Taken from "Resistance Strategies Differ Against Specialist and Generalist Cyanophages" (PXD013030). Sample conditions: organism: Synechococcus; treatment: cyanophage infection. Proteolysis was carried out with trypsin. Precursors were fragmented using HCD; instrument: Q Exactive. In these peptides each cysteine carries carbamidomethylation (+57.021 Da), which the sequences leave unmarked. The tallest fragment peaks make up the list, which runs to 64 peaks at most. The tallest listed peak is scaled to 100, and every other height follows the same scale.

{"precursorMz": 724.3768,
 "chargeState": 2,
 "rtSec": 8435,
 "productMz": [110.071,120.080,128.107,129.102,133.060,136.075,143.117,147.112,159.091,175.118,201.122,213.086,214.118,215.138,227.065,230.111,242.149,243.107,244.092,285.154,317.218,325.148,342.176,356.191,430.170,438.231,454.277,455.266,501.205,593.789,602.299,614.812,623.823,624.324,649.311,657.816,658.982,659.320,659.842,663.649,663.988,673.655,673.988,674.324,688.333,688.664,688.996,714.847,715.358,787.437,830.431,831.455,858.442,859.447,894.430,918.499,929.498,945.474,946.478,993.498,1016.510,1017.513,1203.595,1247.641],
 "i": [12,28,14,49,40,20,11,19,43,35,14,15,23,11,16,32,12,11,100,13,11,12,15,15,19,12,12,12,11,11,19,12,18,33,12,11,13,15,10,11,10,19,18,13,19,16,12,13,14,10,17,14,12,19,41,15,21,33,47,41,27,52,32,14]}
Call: VNAGIVGM(ox)TVSEVR, probability 99%
Modifications: oxidation on M8; Theoretical neutral mass: 1446.7501 Da; Error: -7.6 ppm; Share of listed intensity explained: 17%; Bonds covered: 6 of 13; Termini: one end was not made by the enzyme; Residues whose order the peaks leave open: V1-N2, G7-V13
Annotation: 175.118 y1 | 214.118 b2 | 285.154 b3 | 325.148 b4-NH3 | 342.176 b4 | 438.231 b5-NH3 | 830.431 y8-CH4SO | 894.430 y8 | 929.498 y9-CH4SO | 993.498 y9